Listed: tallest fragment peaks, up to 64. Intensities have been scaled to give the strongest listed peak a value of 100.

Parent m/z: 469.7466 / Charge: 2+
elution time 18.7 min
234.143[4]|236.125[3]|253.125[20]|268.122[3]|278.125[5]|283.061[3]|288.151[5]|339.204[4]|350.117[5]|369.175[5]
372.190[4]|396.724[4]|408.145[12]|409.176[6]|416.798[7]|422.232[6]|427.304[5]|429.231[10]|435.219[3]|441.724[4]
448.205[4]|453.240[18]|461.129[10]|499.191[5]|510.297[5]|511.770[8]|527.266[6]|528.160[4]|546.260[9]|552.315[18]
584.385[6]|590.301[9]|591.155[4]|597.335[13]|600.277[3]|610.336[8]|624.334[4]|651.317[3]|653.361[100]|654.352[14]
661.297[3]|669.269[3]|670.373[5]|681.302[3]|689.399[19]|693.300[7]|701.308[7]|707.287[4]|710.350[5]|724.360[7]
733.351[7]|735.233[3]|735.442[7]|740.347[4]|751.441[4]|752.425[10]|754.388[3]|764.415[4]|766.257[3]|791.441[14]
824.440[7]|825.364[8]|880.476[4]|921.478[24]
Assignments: 253.125 [y2] | 268.122 [b3-H2O] | 288.151 [int. TVS] | 369.175 [b4-H2O] | 453.240 [y4] | 552.315 [y5] | 653.361 [y6] | 752.425 [y7] | 791.441 [y8-H2O]
Top hit: EGVTVSLPH
Est. probability: 0.99
Elemental formula: C41H67N11O14
Calculated mass: 937.4869 Da
Error: -8.8 ppm
Matched intensity: 36%
Cleavages seen: 5 of 8
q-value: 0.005
Measured neutral mass: 937.479 Da
Order not shown by the fragments: E1-G2, S6-L7, P8-H9

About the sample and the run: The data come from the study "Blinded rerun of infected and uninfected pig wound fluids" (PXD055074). The analysed material came from Sus scrofa domesticus. Recorded for this sample: material: wound fluid from dressing; time: 24 hours post infection (day 1); extract: endogenous peptides (30 kDa filtrate). Proteins were cut into peptides with trypsin. Source instrument: timsTOF HT.